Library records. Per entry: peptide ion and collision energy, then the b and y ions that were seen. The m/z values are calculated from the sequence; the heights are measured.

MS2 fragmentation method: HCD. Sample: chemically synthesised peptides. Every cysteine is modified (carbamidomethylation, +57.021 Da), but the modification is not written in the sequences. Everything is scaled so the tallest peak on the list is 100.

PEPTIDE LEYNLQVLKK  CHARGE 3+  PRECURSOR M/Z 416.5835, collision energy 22
147.113/4 y1
243.134/19 b2
244.184/1 y4^2+
275.208/3 y2
308.213/1 y5^2+
364.755/2 y6^2+
388.292/5 y3
406.197/1 b3
421.777/6 y7^2+
487.360/11 y4
503.308/100 y8^2+
520.240/6 b4
551.319/1 b9^2+
567.830/54 y9^2+
615.419/5 y5
633.324/2 b5
728.503/4 y6
761.383/1 b6
842.546/3 y7
860.451/1 b7

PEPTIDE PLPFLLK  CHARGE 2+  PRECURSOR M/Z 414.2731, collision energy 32
147.113/17 y1
211.144/30 b2
260.197/22 y2
308.197/2 b3
309.205/15 y5^2+
373.281/21 y3
455.265/4 b4
520.349/12 y4
568.349/3 b5
617.402/100 y5
730.486/12 y6

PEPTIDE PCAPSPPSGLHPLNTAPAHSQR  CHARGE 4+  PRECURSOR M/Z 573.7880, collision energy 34
175.119/27 y1
200.107/2 y5^3+
258.091/72 b2
264.138/21 y4^2+
303.178/5 y2
329.128/45 b3
348.183/35 y6^2+
383.701/4 y7^2+
390.210/21 y3
491.247/3 y9^2+
513.213/20 b5
527.268/23 y4
529.278/4 y15^3+
561.629/9 y16^3+
593.980/28 y17^3+
596.315/16 y11^2+
598.306/17 y5
656.329/9 b13^2+
664.845/6 y12^2+
695.358/100 y6
713.351/10 b14^2+
766.395/13 y7
793.413/6 y15^2+
841.940/25 y16^2+
867.443/9 y8
890.466/23 y17^2+
933.982/8 y18^2+
964.456/7 b10
981.486/13 y9
982.508/9 y19^2+
1094.570/6 y10
1191.623/15 y11
1328.682/4 y12

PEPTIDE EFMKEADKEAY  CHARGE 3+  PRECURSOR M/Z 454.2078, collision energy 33
182.081/100 y1
253.118/16 y2
277.118/4 b2
477.232/31 y8^2+
490.231/2 b8^2+
510.256/15 y4
542.753/9 y9^2+
616.287/6 y10^2+
625.283/23 y5
696.320/18 y6
825.362/19 y7
851.360/5 b7
953.457/7 y8

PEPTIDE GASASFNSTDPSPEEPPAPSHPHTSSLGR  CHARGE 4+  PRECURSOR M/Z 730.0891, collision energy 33
129.066/2 b2
175.119/2 y1
216.098/5 b3
232.140/1 y2
260.148/1 y5^2+
287.135/2 b4
345.224/1 y3
374.167/3 b5
379.201/2 y7^2+
392.535/1 y11^3+
427.728/12 y8^2+
432.257/2 y4
448.565/7 y13^3+
480.916/46 y14^3+
496.257/4 y9^2+
519.289/3 y5
521.235/2 b6
539.773/1 y10^2+
588.299/32 y11^2+
599.296/11 y17^3+
620.336/6 y6
623.818/9 y12^2+
660.657/1 y19^3+
672.344/32 y13^2+
720.871/100 y14^2+
757.395/2 y7
785.392/4 y15^2+
823.358/1 b9
829.367/1 b25^3+
849.913/3 y16^2+
854.448/21 y8
898.440/9 y17^2+
938.385/5 b10
941.956/1 y18^2+
990.482/3 y19^2+
991.507/3 y9
1047.996/1 y20^2+
1078.539/1 y10
1122.470/3 b12
1175.592/7 y11
1246.629/2 y12
1343.682/3 y13
1348.565/1 b14
1440.734/1 y14
1477.608/1 b15

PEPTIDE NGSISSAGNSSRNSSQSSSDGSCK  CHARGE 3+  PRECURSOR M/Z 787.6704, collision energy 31
172.072/15 b2
259.104/23 b3
307.143/4 y2
451.197/18 y4
740.288/4 y7
743.813/5 y14^2+
787.329/10 y15^2+
827.320/7 y8
844.350/7 y16^2+
872.861/33 y17^2+
908.380/25 y18^2+
951.896/41 y19^2+
995.412/100 y20^2+
1051.954/32 y21^2+
1095.470/9 y22^2+

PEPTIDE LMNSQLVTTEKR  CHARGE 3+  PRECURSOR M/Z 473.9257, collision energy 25
175.119/1 y1
245.132/14 b2
303.214/7 y2
359.175/2 b3
423.756/2 y7^2+
487.785/6 y8^2+
531.301/21 y9^2+
533.304/7 y4
574.265/5 b5
588.323/100 y10^2+
634.352/29 y5
653.843/60 y11^2+
687.349/2 b6
733.420/17 y6
846.504/13 y7
974.563/2 y8

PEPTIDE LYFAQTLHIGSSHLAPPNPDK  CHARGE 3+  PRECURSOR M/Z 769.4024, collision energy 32
147.113/7 y1
262.140/5 y2
277.155/44 b2
334.174/2 y6^2+
359.193/29 y3
424.223/11 b3
473.235/4 y4
494.764/2 y9^2+
495.260/4 b4
538.280/1 y10^2+
544.300/1 b9^2+
570.288/11 y5
581.796/2 y11^2+
610.307/3 y12^2+
623.319/1 b5
666.849/3 y13^2+
667.341/100 y6
724.366/1 b6
728.373/4 b13^2+
735.378/14 y14^2+
738.378/23 y7
784.915/2 b14^2+
791.920/5 y15^2+
820.433/3 b15^2+
837.451/1 b7
842.444/8 y16^2+
851.462/7 y8
868.960/1 b16^2+
906.474/3 y17^2+
917.486/1 b17^2+
941.992/12 y18^2+
974.507/4 b18^2+
974.509/4 b8
988.521/3 y9
1015.526/13 y19^2+
1075.553/2 y10
1080.547/1 b20^2+
1087.594/1 b9
1097.058/2 y20^2+
1144.615/1 b10
1162.585/2 y11
1219.607/12 y12
1231.647/1 b11
1318.679/1 b12
1332.691/6 y13
1455.738/1 b13
1469.750/4 y14
1568.822/1 b14
1582.834/1 y15
1639.859/2 b15

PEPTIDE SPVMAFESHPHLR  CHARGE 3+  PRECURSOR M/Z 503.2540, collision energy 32
175.119/11 y1
185.092/31 b2
213.135/1 y3^2+
261.661/9 y4^2+
284.160/21 b3
288.203/8 y2
330.190/6 y5^2+
373.706/8 y6^2+
415.201/4 b4
425.262/7 y3
438.228/8 y7^2+
486.238/4 b5
511.762/31 y8^2+
522.315/100 y4
542.250/1 b10^2+
547.281/52 y9^2+
612.801/78 y10^2+
633.307/1 b6
659.374/15 y5
662.335/34 y11^2+
667.322/1 b12^2+
710.861/3 y12^2+
746.406/19 y6
762.349/2 b7
849.381/1 b8
875.448/13 y7
1022.517/10 y8
1093.554/9 y9
1224.594/2 y10

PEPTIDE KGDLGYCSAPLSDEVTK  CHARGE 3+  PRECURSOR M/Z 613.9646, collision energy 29
147.113/12 y1
186.124/4 b2
248.160/10 y2
301.151/1 b3
317.663/9 b6^2+
347.229/5 y3
397.679/2 b7^2+
414.235/4 b4
441.195/3 b8^2+
444.737/69 y8^2+
471.256/21 b5
476.271/5 y4
476.713/2 b9^2+
480.256/4 y9^2+
581.782/4 b11^2+
591.298/9 y5
634.320/19 b6
678.330/43 y6
791.415/17 y7
794.350/9 b7
881.382/21 b8
888.467/100 y8
952.419/42 b9
959.504/3 y9
1046.536/4 y10